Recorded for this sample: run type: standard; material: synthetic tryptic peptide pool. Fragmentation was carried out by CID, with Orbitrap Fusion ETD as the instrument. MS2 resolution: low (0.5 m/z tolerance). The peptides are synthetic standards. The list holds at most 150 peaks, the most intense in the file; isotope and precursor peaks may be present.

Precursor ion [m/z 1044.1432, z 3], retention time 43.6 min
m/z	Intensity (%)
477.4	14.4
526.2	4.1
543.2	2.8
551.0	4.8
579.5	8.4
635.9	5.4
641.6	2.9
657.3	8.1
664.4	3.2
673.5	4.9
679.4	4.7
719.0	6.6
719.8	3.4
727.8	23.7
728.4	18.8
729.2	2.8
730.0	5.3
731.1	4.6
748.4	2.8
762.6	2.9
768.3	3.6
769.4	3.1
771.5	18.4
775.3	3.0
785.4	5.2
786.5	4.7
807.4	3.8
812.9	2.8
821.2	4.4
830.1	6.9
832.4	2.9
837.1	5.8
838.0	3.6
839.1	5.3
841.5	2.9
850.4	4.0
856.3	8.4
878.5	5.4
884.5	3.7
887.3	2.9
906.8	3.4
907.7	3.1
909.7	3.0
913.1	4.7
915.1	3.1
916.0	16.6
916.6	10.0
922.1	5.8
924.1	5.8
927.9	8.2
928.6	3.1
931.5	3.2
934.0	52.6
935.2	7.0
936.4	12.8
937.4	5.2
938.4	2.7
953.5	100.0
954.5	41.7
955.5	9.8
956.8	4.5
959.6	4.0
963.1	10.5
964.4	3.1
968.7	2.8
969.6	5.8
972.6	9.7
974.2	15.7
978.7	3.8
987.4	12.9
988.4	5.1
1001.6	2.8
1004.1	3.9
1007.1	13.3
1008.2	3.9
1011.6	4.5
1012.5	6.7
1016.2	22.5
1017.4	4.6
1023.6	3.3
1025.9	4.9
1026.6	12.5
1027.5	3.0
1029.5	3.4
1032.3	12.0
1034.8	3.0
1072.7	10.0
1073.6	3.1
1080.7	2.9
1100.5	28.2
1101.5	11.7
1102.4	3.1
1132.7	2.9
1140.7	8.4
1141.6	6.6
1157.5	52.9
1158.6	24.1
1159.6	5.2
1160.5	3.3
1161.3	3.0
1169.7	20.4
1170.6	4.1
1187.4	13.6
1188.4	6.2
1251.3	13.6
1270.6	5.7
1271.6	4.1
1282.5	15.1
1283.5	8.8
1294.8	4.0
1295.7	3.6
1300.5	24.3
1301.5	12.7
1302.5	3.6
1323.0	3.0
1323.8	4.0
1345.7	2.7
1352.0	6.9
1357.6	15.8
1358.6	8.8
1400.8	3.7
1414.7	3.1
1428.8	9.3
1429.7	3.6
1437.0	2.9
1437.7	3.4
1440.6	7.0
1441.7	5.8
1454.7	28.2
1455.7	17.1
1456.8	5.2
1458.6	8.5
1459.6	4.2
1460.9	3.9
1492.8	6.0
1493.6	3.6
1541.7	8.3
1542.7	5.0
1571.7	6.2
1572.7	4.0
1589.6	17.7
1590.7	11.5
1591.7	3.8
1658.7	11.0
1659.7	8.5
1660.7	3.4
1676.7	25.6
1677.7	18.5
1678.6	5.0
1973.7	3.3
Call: C(pyrocam)TSPGGSYGHLSIGTMSPSLGFPAQMNHQK, probability 70%
Annotation:
477.4  y8++
526.2  y4
543.2  b6
579.5  y10++
657.3  y5
727.8  y13++
768.3  y6-NH3
771.5  y14++
775.3  b8-H2O
785.4  y6
850.4  b9
856.3  y7
916.0  y17++
934.0  y27+++
936.4  y8-NH3
937.4  y8-NH3 isotope
953.5  y8
954.5  y8 isotope
972.6  y18++
987.4  b10 or b20++
1007.1  b21-H2O++ or y19-H2O++
1016.2  y19++ or b21++
1072.7  y20++
1100.5  y9
1101.5  y9 isotope
1157.5  y10
1158.6  y10 isotope
1169.7  y22++
1187.4  b12
1188.4  b12 isotope
1251.3  y23++
1270.6  y11
1271.6  y11 isotope
1282.5  b13-H2O
1283.5  b13-H2O isotope
1300.5  b13
1301.5  b13 isotope
1357.6  y12
1358.6  y12 isotope
1428.8  b28++
1437.7  y13-NH3
1440.6  b15-H2O
1441.7  b15-H2O isotope
1454.7  y13
1455.7  y13 isotope
1458.6  b15
1459.6  b15 isotope
1492.8  b29++
1541.7  y14
1542.7  y14 isotope
1571.7  b16-H2O
1572.7  b16-H2O isotope
1589.6  b16
1590.7  b16 isotope
1658.7  b17-H2O
1659.7  b17-H2O isotope
1676.7  b17
1677.7  b17 isotope
1973.7  b20